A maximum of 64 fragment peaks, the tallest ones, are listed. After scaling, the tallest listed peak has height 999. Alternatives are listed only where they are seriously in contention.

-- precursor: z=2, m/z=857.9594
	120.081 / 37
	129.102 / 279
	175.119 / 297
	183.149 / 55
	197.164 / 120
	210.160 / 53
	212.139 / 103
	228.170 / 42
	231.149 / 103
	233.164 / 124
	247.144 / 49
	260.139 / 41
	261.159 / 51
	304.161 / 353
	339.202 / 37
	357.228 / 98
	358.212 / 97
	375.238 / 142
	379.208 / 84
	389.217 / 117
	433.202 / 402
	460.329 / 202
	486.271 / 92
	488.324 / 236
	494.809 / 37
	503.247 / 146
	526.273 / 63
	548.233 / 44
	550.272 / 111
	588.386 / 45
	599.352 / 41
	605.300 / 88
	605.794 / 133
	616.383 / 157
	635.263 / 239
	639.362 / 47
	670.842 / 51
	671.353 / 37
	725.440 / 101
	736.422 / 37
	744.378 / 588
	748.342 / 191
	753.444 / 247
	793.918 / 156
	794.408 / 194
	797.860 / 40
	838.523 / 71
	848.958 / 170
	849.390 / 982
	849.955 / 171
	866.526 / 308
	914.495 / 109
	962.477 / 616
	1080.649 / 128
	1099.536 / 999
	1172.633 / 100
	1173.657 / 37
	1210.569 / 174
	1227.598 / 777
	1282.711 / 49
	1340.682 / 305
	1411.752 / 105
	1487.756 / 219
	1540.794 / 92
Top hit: KVFIQHITLSDEER (secure)
Formula: C76H123N21O24
Precursor error: -0.4 ppm
Explained intensity: 85%
Bond coverage: 13 of 13
From protein: Helicase-like transcription factor (HLTF, Q14527)
Position in protein: 662-675
Protein's organism: Homo sapiens
Fragment annotation: 120.081 is immonium F; 175.119 is y(1); 210.160 is b(2)-18; 228.170 is b(2); 233.164 is FI-28 internal; 247.144 is VF internal; 261.159 is FI internal; 304.161 is y(2); 357.228 is b(3)-18; 358.212 is b(3)-17; 375.238 is b(3); 379.208 is IQH internal; 389.217 is FIQ internal; 433.202 is y(3); 460.329 is a(4); 488.324 is b(4); 526.273 is FIQH internal; 548.233 is y(4); 550.272 is y(9)^2; 588.386 is a(5); 599.352 is b(5)-17; 605.300 is y(10)-18^2; 605.794 is y(10)-17^2; 616.383 is b(5); 635.263 is y(5); 670.842 is y(11)^2; 725.440 is a(6); 736.422 is b(6)-17; 744.378 is y(12)^2; 748.342 is y(6); 753.444 is b(6); 793.918 is y(13)^2; 838.523 is a(7); 848.958 is parent-18^2; 849.390 is y(7); 866.526 is b(7); 962.477 is y(8); 1080.649 is b(9); 1099.536 is y(9); 1210.569 is y(10)-17; 1227.598 is y(10); 1282.711 is b(11); 1340.682 is y(11); 1411.752 is b(12); 1487.756 is y(12); 1540.794 is b(13)

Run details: Taxon: Homo sapiens. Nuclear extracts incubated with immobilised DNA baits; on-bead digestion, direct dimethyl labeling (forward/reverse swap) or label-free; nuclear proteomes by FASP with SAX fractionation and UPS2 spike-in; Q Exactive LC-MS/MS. Recorded for this sample: method: label-free. The peptides result from digestion with trypsin. Precursor fragmentation: HCD.